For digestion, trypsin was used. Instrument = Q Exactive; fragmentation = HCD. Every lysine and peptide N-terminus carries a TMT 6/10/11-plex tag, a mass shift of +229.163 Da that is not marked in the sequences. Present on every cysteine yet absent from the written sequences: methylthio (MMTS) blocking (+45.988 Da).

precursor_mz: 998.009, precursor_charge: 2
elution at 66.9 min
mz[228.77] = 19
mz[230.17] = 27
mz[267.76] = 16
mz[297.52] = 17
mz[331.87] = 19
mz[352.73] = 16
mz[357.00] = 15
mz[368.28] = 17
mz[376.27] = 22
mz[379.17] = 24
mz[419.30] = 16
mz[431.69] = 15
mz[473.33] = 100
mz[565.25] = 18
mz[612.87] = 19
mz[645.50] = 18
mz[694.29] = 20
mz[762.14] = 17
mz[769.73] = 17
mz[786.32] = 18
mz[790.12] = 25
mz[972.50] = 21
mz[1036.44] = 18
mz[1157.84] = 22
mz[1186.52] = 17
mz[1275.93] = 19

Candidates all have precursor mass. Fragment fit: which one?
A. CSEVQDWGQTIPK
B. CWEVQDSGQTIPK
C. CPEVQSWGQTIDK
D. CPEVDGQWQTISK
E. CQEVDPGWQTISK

B, i.e. CWEVQDSGQTIPK.

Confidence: 99%
Fragment annotation: [(230.17, "tag ion"), (376.27, "y1"), (379.17, "b1"), (473.33, "y2"), (565.25, "b2"), (694.29, "b3"), (1036.44, "b6")]